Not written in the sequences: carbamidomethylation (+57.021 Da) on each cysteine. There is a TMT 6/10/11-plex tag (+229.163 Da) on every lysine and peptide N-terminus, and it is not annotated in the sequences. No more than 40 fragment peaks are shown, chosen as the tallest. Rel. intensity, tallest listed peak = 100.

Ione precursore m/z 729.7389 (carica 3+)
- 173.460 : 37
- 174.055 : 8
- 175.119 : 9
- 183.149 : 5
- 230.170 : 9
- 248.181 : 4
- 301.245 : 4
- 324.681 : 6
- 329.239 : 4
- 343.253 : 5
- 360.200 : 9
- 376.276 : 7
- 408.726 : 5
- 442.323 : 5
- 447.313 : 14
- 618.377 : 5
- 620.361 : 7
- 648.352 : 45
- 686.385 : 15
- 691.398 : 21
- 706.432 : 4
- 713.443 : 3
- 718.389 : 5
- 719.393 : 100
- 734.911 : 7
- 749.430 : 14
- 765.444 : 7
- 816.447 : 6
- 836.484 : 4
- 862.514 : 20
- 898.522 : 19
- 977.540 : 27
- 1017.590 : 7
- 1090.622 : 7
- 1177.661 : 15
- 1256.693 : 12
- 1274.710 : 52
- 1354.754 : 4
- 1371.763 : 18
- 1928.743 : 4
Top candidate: VTW(+31.99)APPPSIDLTNFLVR
Match probability: 90%
Elemental formula: C99[13C]4H160N23[15N]O28
Theoretical neutral mass: 2186.1938 Da
Precursor error: +0.5 ppm
Explained intensity: 70%
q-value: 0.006
Protein match: Fibronectin (FN1, P02751)
Position in protein: 1376-1392
Protein's organism: Homo sapiens
Measured neutral mass: 2186.195 Da
Residues whose order the peaks leave open: T2-W3, T12-V16
Fragment assignments: y1 +R = 175.12, y6 = 749.43, y7 +L = 862.51, y8 +D = 977.54, y9 +I = 1090.62, y10 +S = 1177.66, y11 +P = 1274.71, y12 +P = 1371.76, y12²⁺ = 686.39, y13²⁺ +P = 734.91, b1 +V = 329.24, b3 +TW(+31.99) = 648.35, b4 +A = 719.39, b5 +P = 816.45, y11-H2O = 1256.69, a1 = 301.25, a3 = 620.36, a4 = 691.40, tag ion = 230.17

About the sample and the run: Sample species: Homo sapiens. Experimental condition: material: sperm from semen; clinical group: normal. Digestion protease: trypsin. MS2 spectra: HCD, acquired on Orbitrap Fusion.